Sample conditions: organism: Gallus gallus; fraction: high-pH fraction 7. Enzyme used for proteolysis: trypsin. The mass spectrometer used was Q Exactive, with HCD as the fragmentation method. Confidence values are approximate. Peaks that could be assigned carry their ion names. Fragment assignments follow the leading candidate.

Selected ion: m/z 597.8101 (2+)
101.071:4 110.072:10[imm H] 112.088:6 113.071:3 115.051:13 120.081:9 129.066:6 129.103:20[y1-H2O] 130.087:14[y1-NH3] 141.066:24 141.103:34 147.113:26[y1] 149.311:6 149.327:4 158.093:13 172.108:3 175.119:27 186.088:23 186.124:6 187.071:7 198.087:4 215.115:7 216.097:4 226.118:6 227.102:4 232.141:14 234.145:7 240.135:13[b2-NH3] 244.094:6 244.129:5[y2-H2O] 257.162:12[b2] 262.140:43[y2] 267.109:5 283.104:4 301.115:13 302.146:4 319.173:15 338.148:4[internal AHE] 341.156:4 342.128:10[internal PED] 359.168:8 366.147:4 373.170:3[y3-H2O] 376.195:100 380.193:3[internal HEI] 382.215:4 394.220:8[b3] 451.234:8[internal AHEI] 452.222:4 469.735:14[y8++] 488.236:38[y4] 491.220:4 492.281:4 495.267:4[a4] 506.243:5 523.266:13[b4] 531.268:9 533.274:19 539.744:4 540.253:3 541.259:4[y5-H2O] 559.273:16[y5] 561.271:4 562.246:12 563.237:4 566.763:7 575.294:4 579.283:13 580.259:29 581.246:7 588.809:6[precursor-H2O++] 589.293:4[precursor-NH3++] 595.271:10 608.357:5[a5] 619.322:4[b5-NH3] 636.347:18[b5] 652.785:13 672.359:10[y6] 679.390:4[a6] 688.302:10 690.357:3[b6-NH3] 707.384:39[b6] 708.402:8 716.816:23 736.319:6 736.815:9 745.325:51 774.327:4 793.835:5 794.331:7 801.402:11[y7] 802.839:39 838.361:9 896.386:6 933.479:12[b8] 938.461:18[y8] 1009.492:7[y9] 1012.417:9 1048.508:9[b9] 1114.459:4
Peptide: K[Carbamidomethyl]AHEIAPEDK 80% or [Carbamidomethyl]-KAHEIAPEDK 10%
The doubt is over which residue is modified.
Precursor neutral mass: 1193.606 Da